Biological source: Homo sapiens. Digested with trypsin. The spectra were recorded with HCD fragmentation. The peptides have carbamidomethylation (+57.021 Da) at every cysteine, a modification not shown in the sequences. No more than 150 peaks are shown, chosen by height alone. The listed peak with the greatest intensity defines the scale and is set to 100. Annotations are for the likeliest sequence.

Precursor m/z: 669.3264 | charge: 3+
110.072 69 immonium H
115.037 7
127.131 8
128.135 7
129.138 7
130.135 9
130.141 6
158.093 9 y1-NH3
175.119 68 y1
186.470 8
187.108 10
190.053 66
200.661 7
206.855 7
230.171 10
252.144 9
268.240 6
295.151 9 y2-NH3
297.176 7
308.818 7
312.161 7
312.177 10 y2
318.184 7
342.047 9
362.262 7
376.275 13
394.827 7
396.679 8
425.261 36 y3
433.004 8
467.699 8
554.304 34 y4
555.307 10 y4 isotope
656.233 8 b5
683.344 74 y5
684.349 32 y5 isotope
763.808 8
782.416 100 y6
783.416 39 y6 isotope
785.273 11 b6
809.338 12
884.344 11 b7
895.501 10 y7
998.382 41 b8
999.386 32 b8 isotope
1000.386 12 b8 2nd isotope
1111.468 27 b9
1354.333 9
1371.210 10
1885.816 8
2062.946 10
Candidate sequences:
#1 [Carbamyl]-M[Oxidation]NVDHEVNLLVEEIHR	very likely
Monoisotopic mass: 2004.9687 Da
Error: -5.7 ppm
Explained intensity: 67%
Bond coverage: 11 of 15
Protein match: Costars family protein ABRACL (ABRACL, Q9P1F3)
Position in protein: 1-16
Protein's organism: Homo sapiens
Neutral mass: 2004.957 Da